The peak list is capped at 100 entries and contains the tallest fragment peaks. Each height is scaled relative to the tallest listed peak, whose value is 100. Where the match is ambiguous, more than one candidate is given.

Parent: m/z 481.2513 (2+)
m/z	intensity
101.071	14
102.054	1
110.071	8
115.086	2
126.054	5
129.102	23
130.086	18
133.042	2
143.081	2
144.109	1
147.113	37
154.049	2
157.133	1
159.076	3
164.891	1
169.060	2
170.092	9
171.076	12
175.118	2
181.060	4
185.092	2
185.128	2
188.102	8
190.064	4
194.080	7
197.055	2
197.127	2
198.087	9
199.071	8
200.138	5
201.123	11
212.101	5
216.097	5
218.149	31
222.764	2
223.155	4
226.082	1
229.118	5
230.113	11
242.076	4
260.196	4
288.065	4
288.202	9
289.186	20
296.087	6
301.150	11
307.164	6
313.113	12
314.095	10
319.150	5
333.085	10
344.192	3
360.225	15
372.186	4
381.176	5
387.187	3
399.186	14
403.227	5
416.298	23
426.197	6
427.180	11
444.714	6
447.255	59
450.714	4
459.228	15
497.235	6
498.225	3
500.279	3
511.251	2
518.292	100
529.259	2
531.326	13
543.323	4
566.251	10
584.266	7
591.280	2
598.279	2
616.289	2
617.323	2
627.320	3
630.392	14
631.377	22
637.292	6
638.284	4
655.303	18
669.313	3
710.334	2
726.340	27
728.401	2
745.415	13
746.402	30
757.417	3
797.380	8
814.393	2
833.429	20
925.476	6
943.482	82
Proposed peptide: QSDLASAAAK, 0.99
Mods: none; Precursor error: +0.4 ppm; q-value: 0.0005; Observed mass: 960.488 Da; Stretches of unproven order: none
Fragment matches:
mz,ion
147.113,y1+
218.149,y2+
289.186,y3+
360.225,y4+
447.255,y5+
518.292,y6+
631.377,y7+
746.402,y8+
833.429,y9+
216.097,b2+
129.102,y1-H2O+
130.086,y1-NH3+
200.138,y2-H2O+
201.123,y2-NH3+
500.279,y6-H2O+
198.087,b2-H2O+
199.071,b2-NH3+
313.113,b3-H2O+
314.095,b3-NH3+
426.197,b4-H2O+
427.180,b4-NH3+
497.235,b5-H2O+
584.266,b6-H2O+
655.303,b7-H2O+
726.340,b8-H2O+
797.380,b9-H2O+
101.071,a1+
188.102,a2+
115.086,internal AA-CO
143.081,internal AA
157.133,internal LA-CO
159.076,internal AS
185.128,internal LA
212.101,internal ASA-H2O
229.118,internal DL
230.113,internal ASA
301.150,internal ASAA
387.187,internal SDLA

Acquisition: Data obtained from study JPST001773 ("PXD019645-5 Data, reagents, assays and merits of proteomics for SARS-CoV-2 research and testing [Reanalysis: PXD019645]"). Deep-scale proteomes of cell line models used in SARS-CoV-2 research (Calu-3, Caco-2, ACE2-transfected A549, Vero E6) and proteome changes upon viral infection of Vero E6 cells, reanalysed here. Proteolytic enzyme: trypsin. Recorded on Orbitrap Fusion Lumos.